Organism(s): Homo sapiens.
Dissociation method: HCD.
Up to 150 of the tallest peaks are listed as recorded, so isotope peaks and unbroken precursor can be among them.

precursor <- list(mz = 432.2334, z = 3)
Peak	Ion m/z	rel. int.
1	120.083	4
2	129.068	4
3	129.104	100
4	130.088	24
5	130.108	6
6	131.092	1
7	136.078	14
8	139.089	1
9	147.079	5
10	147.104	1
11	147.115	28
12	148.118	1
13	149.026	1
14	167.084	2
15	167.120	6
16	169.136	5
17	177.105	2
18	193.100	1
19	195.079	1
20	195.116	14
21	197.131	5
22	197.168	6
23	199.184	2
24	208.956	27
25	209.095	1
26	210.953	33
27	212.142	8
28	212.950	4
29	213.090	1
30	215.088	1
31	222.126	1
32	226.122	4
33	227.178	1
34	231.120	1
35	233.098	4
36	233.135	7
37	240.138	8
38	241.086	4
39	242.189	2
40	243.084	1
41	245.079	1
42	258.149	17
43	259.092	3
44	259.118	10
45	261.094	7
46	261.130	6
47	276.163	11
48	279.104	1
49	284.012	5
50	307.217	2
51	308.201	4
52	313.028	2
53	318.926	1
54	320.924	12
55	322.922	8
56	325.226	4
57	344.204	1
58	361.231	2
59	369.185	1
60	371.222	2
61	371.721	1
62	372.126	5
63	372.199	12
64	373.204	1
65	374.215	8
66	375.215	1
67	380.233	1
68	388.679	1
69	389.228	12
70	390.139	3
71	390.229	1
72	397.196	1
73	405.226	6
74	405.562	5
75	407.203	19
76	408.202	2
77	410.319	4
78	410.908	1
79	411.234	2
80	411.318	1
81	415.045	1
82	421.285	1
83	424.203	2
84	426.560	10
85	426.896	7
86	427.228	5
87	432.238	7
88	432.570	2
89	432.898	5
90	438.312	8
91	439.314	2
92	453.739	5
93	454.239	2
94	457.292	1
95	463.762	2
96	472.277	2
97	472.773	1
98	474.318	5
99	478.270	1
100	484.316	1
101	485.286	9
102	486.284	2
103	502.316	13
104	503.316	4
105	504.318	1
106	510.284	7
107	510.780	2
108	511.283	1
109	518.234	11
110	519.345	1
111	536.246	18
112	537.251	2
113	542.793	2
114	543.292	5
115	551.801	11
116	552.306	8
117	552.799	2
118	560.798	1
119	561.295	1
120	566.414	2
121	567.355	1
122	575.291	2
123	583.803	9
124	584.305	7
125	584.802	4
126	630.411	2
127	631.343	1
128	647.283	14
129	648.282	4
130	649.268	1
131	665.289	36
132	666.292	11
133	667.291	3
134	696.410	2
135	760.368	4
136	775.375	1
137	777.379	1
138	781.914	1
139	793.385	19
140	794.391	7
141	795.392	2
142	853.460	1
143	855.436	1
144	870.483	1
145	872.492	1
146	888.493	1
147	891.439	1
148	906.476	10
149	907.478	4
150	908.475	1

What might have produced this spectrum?
KM[Oxidation]ILKEEMEK
Reliability: firm
Alternatives: none in contention

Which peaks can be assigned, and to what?
mz,ion
129.104,y1-18
130.088,y1-17
130.108,y1-18 isotope
131.092,y1-17 isotope
147.115,y1
148.118,y1 isotope
195.116,b3^2
199.184,int. IL-28
212.142,b2-64
227.178,int. IL
233.098,int. EM-28
233.135,int. M[Oxidation]I-28
242.189,int. LK
243.084,int. EM-18
258.149,y2-18
259.118,b2-17
261.094,int. EM
261.130,int. M[Oxidation]I
276.163,y2
325.226,b3-64
361.231,a3
371.222,b6-18^2
371.721,b6-18^2 isotope
372.126,int. EEM-18
372.199,b3-17
373.204,b3-17 isotope
374.215,int. M[Oxidation]IL
380.233,b6^2
388.679,y6-17^2
389.228,b3
390.139,int. EEM
390.229,b3 isotope
397.196,y6^2
407.203,y3
408.202,y3 isotope
426.560,prec-17^3
426.896,prec-17^3 isotope
427.228,prec-17^3 2nd isotope
432.238,prec^3
432.570,prec^3 isotope
438.312,b4-64
439.314,b4-64 isotope
453.739,y7^2
454.239,y7^2 isotope
474.318,a4
485.286,b4-17
502.316,b4
503.316,b4 isotope
504.318,b4 2nd isotope
510.284,y8^2
518.234,y4-18
536.246,y4
537.251,y4 isotope
551.801,y9-64^2
552.306,y9-64^2 isotope
566.414,b5-64
575.291,y9-17^2
583.803,y9^2
584.305,y9^2 isotope
584.802,y9^2 2nd isotope
630.411,b5
647.283,y5-18
648.282,y5-18 isotope
665.289,y5
666.292,y5 isotope
667.291,y5 2nd isotope
775.375,y6-18
793.385,y6
794.391,y6 isotope
795.392,y6 2nd isotope
870.483,b7-18
888.493,b7
906.476,y7
907.478,y7 isotope
908.475,y7 2nd isotope